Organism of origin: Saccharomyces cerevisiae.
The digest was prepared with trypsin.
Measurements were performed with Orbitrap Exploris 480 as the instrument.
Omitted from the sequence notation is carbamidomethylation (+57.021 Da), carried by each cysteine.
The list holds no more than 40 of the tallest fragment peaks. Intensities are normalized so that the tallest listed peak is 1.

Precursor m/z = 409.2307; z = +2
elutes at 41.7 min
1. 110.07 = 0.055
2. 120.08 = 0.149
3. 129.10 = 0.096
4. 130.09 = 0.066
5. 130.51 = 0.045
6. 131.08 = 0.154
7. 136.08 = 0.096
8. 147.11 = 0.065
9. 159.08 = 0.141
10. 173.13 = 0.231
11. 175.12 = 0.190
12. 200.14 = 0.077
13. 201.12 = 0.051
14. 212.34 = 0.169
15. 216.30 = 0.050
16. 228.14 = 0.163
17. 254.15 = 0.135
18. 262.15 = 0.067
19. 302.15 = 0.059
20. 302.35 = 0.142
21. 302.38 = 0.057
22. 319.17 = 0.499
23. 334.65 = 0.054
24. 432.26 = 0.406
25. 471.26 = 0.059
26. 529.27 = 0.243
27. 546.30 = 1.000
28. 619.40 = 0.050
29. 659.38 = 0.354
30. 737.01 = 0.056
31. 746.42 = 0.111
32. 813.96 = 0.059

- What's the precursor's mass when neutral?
  In daltons, 816.447, from (m/z − 1.00728) × 2.

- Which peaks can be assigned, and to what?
  175.12: y1, 262.15: y2, 319.17: y3, 432.26: y4, 546.30: y5, 659.38: y6, 746.42: y7, 159.08: b2, 302.15: y3-NH3, 529.27: y5-NH3, 254.15: b3-H2O, 131.08: a2, 173.13: int. SI-CO, 200.14: int. IN-CO, 201.12: int. SI, 228.14: int. IN

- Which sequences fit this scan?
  {"ASINLGSR": "secure"}

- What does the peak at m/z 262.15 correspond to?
  m/z 262.15, ion y2, the last 2 residues (SR), charge 1+.

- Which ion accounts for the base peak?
  Assignment for m/z 546.30: y5, i.e. the last 5 residues (NLGSR), charge 1+.